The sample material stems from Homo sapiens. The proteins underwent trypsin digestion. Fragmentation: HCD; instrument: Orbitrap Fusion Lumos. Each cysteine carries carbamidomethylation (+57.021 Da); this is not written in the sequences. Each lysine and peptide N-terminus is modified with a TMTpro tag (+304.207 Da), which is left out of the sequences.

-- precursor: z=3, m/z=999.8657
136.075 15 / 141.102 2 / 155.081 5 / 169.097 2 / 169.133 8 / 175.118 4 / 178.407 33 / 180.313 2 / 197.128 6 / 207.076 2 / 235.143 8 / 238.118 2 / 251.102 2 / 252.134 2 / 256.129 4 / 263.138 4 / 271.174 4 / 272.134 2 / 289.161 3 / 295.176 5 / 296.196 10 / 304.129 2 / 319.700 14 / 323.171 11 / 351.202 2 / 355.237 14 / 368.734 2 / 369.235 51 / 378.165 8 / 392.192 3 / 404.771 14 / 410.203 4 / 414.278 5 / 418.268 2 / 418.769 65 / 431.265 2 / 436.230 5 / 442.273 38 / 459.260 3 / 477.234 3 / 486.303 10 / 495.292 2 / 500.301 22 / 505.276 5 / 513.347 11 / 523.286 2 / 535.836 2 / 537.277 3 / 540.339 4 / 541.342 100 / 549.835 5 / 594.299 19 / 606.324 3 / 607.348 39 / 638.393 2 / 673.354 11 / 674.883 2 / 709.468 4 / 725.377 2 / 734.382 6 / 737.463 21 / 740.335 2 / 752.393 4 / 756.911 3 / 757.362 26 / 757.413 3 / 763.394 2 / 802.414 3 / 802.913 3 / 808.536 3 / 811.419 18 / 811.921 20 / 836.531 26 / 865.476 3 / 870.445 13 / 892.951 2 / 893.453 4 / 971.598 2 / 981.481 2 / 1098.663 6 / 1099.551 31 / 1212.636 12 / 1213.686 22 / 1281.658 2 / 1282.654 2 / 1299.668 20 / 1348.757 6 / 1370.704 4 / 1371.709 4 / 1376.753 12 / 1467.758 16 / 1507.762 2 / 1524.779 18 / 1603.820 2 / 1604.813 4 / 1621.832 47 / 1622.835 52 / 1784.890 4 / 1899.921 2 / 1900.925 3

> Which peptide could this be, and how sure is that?
1. HVPVVYVDYPGPASLTQIYGTFNR, probability 0.99

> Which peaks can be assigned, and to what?
136.075 Y immonium, 141.102 internal PA-CO, 155.081 internal PG, 169.097 internal PA, 169.133 internal VP-CO, 175.118 y1, 197.128 internal VP, 235.143 internal VY-CO, 238.118 internal PAS-H2O, 252.134 internal PGP, 256.129 internal PAS, 263.138 internal VY, 271.174 b2 2+, 272.134 y2-NH3, 289.161 y2, 296.196 internal VPV, 319.700 b3 2+, 323.171 internal PGPA, 369.235 b4 2+, 378.165 internal YVD, 410.203 internal PGPAS, 414.278 a1, 418.769 b5 2+, 436.230 y3, 442.273 b1, 459.260 internal PVVY, 477.234 internal VYVD, 500.301 b6 2+, 513.347 a2, 523.286 internal PGPASL, 537.277 y4, 541.342 b2, 549.835 b7 2+, 594.299 y5, 607.348 b8 2+, 638.393 b3, 673.354 internal PVVYVD, 709.468 a4, 725.377 y13-H2O 2+, 734.382 y13 2+, 737.463 b4, 740.335 y6-NH3, 756.911 b11-H2O 2+, 757.362 y6, 757.413 b11-H2O 2+ iso1, 802.414 y15-H2O 2+, 802.913 y15-NH3 2+, 808.536 a5, 811.419 y15 2+, 811.921 y15 2+ iso1, 836.531 b5, 870.445 y7, 892.951 y16 2+, 893.453 y16 2+ iso1, 981.481 y8-NH3, 1098.663 b7, 1099.551 y9, 1212.636 y10, 1213.686 b8, 1299.668 y11, 1348.757 a9, 1370.704 y12, 1371.709 y12 iso1, 1376.753 b9, 1467.758 y13, 1507.762 y14-NH3, 1524.779 y14, 1603.820 y15-H2O, 1604.813 y15-NH3, 1621.832 y15, 1622.835 y15 iso1, 1784.890 y16, 1899.921 y17, 1900.925 y17 iso1

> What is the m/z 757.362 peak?
Ion y6 is the peak at m/z 757.362: the last 6 residues (YGTFNR), charge 1+.

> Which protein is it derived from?
Cytoplasmic dynein 1 heavy chain 1 (DYNC1H1, Q14204), residues 2730 to 2753.

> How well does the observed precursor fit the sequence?
Computed m/z 999.8646, giving +1.1 ppm error.

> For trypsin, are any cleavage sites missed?
No missed cleavages.